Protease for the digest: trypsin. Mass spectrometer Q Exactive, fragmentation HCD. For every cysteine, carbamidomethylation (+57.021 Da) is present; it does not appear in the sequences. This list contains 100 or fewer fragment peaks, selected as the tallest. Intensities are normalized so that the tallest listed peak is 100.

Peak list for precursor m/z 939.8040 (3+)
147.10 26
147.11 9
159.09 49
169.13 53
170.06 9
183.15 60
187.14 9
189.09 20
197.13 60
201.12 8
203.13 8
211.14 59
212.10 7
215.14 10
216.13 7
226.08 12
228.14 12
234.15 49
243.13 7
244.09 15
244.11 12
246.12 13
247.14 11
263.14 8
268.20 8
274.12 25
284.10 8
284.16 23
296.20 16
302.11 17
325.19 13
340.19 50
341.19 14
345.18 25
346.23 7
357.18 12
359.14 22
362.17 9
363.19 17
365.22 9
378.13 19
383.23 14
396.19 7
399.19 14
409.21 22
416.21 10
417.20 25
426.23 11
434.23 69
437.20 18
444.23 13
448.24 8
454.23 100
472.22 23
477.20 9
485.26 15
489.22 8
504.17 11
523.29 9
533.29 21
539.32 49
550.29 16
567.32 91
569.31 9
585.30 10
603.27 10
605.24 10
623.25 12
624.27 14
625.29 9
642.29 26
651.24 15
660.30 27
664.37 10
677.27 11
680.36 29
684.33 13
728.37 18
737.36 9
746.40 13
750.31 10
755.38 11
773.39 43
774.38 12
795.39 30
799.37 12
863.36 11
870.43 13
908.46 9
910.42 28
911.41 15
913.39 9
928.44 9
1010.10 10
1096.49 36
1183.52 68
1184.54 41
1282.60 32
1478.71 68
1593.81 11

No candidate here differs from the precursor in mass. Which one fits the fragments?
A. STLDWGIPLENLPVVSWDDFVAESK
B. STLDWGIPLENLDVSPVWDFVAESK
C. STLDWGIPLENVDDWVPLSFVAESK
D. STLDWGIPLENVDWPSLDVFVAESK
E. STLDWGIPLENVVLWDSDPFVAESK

Final answer: A, STLDWGIPLENLPVVSWDDFVAESK. Matched ions (b and y): 18 for A, 14 for B, 12 for C, 12 for D and 12 for E.

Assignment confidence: 0.99
Interpreted peaks: 454.23 is int(PLEN), 567.32 is int(PLENL), 434.23 is y4+, 1183.52 is y10+, 1478.71 is y13+, 340.19 is int(PLE), 159.09 is imm. W, 234.15 is y2+, 773.39 is b7+, 1096.49 is y9+, 1282.60 is y11+, 795.39 is y7+, 680.36 is y6+, 910.42 is y8+, 660.30 is b6+, 642.29 is b6-H2O+, 417.20 is b4+, 345.18 is y3-H2O+, 284.16 is b3-H2O+, 472.22 is int(LDWG), 359.14 is int(DWG), 533.29 is y5+, 189.09 is b2+, 378.13 is int(DDF), 363.19 is y3+, 296.20 is int(PVV), 399.19 is b4-H2O+, 383.23 is int(PVVS), 870.43 is b8+, 325.19 is int(NLP), 684.33 is int(PVVSWD), 357.18 is int(LEN), 755.38 is b7-H2O+, 504.17 is int(SWDD), 664.37 is int(PLENLP), 603.27 is b5+, 416.21 is y4-H2O+, 569.31 is int(PVVSW), 147.11 is y1+, 477.20 is int(DDFV), 362.17 is int(DFV), 216.13 is y2-H2O+